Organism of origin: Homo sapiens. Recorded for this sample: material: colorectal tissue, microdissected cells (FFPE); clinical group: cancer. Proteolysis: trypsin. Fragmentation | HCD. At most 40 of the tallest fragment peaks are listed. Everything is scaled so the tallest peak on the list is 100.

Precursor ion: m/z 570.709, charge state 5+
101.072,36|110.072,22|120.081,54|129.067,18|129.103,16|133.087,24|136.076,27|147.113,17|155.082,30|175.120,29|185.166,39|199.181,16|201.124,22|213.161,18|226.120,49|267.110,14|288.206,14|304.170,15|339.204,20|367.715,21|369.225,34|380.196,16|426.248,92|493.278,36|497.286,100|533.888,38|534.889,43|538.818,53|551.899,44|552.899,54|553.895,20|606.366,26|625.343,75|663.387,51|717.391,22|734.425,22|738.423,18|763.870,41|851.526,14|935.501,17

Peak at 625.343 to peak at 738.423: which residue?
The residue mass of leucine or isoleucine (L/I) is 113.084, which matches the gap of 113.080.

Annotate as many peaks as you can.
ion	m/z
y1 +R	175.120
y3 +PP	369.225
y4 +G	426.248
y5 +A	497.286
y6 +Q	625.343
y7 +L	738.423
y11^2	538.818
b2 +HE	267.110
b3 +L	380.196
b4 +L	493.278
b5 +L	606.366
b6 +G	663.387
b7 +A	734.425
b7^2	367.715
b10 +GSG	935.501
GA internal	129.067
GP internal	155.082
PGA internal	226.120
PGAL internal	339.204
imm Q	101.072
imm H	110.072

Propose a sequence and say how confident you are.
  HELLLGAGSGPGAGQQQATPGALLQAGPPR, probability 99%